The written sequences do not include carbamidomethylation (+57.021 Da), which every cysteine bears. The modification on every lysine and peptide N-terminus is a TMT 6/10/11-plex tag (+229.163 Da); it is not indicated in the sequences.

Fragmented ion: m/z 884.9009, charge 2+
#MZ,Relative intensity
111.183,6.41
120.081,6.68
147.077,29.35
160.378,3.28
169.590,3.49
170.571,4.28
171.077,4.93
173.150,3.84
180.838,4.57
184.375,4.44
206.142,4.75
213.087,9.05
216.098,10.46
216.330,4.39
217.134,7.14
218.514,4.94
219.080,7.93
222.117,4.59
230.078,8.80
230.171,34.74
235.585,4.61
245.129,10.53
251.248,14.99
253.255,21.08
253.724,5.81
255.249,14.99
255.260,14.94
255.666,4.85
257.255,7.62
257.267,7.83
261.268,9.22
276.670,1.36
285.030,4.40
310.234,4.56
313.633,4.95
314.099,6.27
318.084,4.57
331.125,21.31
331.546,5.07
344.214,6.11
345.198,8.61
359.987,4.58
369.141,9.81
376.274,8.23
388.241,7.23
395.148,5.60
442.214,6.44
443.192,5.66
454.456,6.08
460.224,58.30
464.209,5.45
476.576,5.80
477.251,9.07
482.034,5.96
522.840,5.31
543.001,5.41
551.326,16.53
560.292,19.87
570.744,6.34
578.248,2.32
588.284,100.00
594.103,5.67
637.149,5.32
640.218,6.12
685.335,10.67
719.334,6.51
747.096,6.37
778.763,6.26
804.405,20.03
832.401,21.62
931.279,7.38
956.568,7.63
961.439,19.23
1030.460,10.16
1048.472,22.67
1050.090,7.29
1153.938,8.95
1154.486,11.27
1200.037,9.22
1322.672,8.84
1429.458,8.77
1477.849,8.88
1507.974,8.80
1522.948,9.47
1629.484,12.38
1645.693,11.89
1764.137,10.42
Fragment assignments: 120.081 = imm(F), 147.077 = y1, 230.171 = tag ion, 331.125 = int TND, 345.198 = b1, 442.214 = b2-H2O, 460.224 = b2, 560.292 = a3, 588.284 = b3, 685.335 = b4, 804.405 = a5, 832.401 = b5, 961.439 = b6, 1030.460 = b7-H2O, 1048.472 = b7
ID: DDQPFESITNDMQ
Reliability: secure, 99%
Modifications: only the fixed ones; Calculated monoisotopic mass: 1767.7824 Da; Cleavages seen: 8 of 12; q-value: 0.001; Protein match: Uncharacterized protein (MGAL_10B092321A, A0A8B6CB09)

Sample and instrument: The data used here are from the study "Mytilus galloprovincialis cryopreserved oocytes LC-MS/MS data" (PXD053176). Taxon: Mytilus galloprovincialis. The sample: material: oocytes; multiplexed conditions: seawater control, DMSO 1.5 M, ethylene glycol 1.5 M, each cryoprotectant with flash freezing or monitored slow freezing; fraction: 1. Proteins were subjected to digestion with trypsin. Acquisition instrument: LTQ Orbitrap Elite.